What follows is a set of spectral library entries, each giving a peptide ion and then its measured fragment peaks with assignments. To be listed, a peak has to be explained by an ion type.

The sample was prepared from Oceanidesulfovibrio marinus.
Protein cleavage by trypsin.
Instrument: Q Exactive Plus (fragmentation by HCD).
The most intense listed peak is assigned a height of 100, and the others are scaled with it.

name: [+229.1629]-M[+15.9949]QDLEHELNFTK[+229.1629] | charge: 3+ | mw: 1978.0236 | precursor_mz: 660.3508
Mass                    relative abundance [%]  label
110.071                 100                     imm. H
120.080                 10                      imm. F
230.170                 84                      cleaved tag
376.275                 60                      y1+
477.322                 60                      y2+
500.241                 48                      b6++
556.288                 14                      b3-CH4SO+
559.311                 10                      y7++
564.763                 65                      b7++
620.287                 10                      b3+
624.390                 36                      y3+
639.016                 50                      precursor-CH4SO+++
654.671                 11                      precursor-NH3+++
738.434                 58                      y4+
798.417                 27                      b5-CH4SO+
851.519                 40                      y5+
862.412                 35                      b5+
980.559                 17                      y6+
Certainty: 0.99

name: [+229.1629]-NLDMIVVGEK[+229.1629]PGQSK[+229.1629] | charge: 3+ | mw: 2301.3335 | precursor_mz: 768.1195
Mass                    relative abundance [%]  label
230.170                 100                     cleaved tag
344.213                 12                      b1+
376.275                 49                      y1+
551.852                 23                      y6++
572.322                 26                      b3+
644.884                 15                      y8++
703.369                 12                      b4+
743.953                 9                       y10++
745.439                 39                      y5+
762.117                 9                       precursor-H2O+++
762.448                 18                      precursor-NH3+++
779.457                 31                      b10++
800.496                 6                       y11++
866.016                 15                      y12++
915.520                 8                       b6+
1014.587                7                       b7+
Certainty: 0.99

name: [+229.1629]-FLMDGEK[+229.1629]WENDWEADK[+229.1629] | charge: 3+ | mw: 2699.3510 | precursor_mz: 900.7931
Mass                    relative abundance [%]  label
230.170                 80                      cleaved tag
349.243                 7                       a1+
376.275                 100                     y1+
377.238                 25                      b1+
490.322                 18                      b2+
491.298                 9                       y2+
562.339                 26                      y3+
621.362                 8                       b3+
640.359                 16                      b7++
673.371                 9                       y4-H2O+
691.382                 14                      y4+
733.397                 11                      b8++
736.389                 51                      b4+
797.920                 19                      b9++
877.461                 41                      y5+
889.957                 10                      y10++
894.792                 21                      precursor-H2O+++
912.455                 55                      b11++
922.453                 7                       b6+
954.475                 8                       y11++
982.991                 45                      y12++
992.488                 7                       y6+
1070.012                10                      b13++
1105.534                7                       b14++
1106.026                11                      y14++
1106.528                23                      y7+
1162.562                15                      y15++
1163.053                35                      b15++
Certainty: 0.99

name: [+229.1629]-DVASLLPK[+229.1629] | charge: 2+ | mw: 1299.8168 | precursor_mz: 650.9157
Mass                    relative abundance [%]  label
230.170                 100                     cleaved tag
345.197                 9                       b1+
359.248                 2                       y1-NH3+
376.275                 79                      y1+
416.271                 2                       a2+
444.263                 5                       b2+
473.327                 6                       y2+
715.418                 2                       b5+
828.501                 2                       b6+
Certainty: 0.95